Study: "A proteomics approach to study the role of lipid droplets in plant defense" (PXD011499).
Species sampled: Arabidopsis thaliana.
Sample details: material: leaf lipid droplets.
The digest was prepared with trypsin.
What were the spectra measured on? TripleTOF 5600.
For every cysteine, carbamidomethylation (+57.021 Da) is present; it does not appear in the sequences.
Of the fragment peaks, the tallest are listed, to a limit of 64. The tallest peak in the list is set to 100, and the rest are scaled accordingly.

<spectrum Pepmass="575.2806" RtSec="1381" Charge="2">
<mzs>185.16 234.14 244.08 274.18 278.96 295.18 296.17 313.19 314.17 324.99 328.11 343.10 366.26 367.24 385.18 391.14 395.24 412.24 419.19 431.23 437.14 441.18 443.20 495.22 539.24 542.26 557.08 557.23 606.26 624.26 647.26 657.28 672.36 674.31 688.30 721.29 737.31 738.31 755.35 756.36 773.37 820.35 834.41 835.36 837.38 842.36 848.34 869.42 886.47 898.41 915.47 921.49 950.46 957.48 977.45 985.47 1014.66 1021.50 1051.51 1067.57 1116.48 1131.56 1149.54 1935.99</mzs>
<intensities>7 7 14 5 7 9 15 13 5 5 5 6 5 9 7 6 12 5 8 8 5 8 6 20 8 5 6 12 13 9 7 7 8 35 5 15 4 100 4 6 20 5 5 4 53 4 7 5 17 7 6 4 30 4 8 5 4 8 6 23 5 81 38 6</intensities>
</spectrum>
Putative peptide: QAIVNENM[Oxidation]SK
Confidence: 99%
Modifications: oxidation on M8; Elemental formula: C46H80N14O18S; Error: -2.5 ppm; Explained intensity: 41%; Backbone bonds with an ion: 6 of 9
Ions assigned:
y6: 738.31
y7: 837.38
y6-CH4SO: 674.31
y8: 950.46
y4: 495.22
y6-NH3: 721.29
y5-H2O: 606.26
b3: 313.19
b3-H2O: 295.18
y5: 624.26
y9: 1021.50
y7++: 419.19
b8-H2O: 898.41
y7-NH3: 820.35